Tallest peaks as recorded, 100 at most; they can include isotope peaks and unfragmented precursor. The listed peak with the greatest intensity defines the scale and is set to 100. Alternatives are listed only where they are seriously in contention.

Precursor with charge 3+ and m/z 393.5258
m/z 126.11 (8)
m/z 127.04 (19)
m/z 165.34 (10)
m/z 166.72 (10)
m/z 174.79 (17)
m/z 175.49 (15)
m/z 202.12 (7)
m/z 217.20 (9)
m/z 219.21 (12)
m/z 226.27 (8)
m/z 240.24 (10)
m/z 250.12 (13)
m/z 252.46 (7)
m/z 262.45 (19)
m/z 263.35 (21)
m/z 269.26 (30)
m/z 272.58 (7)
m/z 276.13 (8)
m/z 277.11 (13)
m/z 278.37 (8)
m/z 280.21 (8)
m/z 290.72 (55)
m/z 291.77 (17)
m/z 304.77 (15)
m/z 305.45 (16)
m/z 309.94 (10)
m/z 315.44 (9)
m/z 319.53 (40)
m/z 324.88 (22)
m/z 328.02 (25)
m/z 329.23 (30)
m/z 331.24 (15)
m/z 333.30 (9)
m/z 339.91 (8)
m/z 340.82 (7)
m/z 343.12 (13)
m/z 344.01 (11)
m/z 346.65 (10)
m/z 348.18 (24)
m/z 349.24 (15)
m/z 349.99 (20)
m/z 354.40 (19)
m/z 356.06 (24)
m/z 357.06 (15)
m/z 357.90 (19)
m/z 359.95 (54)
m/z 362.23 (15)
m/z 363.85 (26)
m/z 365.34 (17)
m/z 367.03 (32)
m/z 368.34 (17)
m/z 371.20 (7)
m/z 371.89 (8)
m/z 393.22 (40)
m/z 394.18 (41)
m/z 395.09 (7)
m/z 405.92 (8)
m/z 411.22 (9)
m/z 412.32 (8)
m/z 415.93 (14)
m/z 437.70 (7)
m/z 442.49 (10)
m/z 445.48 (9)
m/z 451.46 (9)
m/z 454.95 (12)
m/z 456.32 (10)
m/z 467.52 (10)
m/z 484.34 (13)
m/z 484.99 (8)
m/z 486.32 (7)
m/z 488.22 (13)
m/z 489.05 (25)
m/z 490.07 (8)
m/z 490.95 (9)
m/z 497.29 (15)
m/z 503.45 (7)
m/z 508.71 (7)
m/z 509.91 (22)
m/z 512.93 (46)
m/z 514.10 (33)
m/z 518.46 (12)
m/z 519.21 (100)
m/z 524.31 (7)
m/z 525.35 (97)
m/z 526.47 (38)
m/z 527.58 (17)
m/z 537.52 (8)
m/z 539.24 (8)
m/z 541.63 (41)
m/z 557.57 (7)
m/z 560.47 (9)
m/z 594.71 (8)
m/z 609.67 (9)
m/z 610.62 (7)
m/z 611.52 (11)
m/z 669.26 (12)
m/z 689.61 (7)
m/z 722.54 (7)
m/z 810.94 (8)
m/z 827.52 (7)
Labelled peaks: {"343.12": "y3+", "467.52": "b8++", "525.35": "y9++"}
Sequences that fit:
- ES(+79.97)AAARK(+42.01)PAR (prob. 0.98)
Chemical formula: C45H80N17O18P | Order not fixed by the main ion series: S2-K7, A9-R10

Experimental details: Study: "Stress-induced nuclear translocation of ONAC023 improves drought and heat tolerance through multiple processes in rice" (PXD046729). Species: Oryza sativa. Sample details: strain: Zhonghua 11 (japonica); material: seedlings; extract: anti-FLAG immunoprecipitation, in-gel trypsin digest. Source instrument: LTQ Orbitrap Velos. Expect fragment mass errors of up to 0.5 m/z.